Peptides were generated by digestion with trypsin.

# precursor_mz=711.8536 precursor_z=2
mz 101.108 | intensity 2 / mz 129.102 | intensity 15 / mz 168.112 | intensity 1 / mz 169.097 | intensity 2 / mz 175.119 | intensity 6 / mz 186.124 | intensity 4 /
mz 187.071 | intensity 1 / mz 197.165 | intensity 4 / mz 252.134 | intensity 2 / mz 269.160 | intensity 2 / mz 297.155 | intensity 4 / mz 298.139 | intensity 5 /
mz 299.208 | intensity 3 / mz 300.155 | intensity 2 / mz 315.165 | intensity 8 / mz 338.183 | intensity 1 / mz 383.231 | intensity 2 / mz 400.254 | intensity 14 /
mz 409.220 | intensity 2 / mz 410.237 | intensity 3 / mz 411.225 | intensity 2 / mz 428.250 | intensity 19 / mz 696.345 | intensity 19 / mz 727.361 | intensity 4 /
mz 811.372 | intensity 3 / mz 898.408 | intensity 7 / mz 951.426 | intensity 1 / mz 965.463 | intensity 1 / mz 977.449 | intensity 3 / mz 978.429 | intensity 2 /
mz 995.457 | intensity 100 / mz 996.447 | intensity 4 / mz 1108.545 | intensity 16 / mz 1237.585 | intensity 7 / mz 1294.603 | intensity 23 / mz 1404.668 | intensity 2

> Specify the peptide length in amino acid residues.
It has 12 residues.

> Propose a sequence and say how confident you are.
KGELPSDTWAYR
Confidence: confident

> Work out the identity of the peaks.
mz,ion
175.119,y1
338.183,y2
409.220,y3
696.345,y5
811.372,y6
898.408,y7
995.457,y8
1108.545,y9
1237.585,y10
1294.603,y11
186.124,b2
315.165,b3
428.250,b4
727.361,b7
977.449,y8-H2O
978.429,y8-NH3
168.112,b2-H2O
169.097,b2-NH3
297.155,b3-H2O
298.139,b3-NH3
410.237,b4-H2O
411.225,b4-NH3
101.108,a1
400.254,a4
187.071,internal GE
300.155,internal GEL

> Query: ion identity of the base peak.
m/z 995.457, ion y8, the last 8 residues (PSDTWAYR), charge 1+.